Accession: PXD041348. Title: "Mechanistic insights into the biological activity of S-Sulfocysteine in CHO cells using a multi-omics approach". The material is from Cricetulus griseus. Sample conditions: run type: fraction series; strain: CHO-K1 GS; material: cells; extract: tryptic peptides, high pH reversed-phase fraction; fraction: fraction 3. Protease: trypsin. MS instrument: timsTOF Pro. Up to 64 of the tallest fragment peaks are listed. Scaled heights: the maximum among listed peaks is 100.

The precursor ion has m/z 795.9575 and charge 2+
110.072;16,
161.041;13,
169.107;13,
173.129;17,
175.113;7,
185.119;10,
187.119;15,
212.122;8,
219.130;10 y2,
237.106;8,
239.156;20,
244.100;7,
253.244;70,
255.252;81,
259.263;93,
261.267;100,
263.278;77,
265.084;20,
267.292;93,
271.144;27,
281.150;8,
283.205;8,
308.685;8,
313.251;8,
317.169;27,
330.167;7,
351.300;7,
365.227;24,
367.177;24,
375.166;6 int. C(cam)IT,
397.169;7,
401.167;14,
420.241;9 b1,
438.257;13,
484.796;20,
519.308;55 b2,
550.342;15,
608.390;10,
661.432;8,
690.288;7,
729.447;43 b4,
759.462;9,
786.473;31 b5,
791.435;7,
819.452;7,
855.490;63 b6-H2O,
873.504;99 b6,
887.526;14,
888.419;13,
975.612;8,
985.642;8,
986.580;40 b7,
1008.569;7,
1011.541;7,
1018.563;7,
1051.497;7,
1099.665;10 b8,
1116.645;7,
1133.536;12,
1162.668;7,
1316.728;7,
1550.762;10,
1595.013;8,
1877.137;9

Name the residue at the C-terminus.
Valine (V)

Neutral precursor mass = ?
From (m/z − 1.00728) × 2 we get 1589.900 Da.

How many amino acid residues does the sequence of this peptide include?
It contains 12 residues.

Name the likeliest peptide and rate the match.
(tmtpro)-DVPIGSIIC(cam)ITV
Confidence: almost certain
Runners-up: none found

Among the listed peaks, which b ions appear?
b1, b2, b4, b5, b6, b7 and b8.

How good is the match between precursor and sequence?
Calculated m/z 795.9584 implies an error of -1.2 ppm.

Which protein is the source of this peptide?
Acetyltransferase component of pyruvate dehydrogenase complex (Dlat, G3H2H5), residues 155 to 166.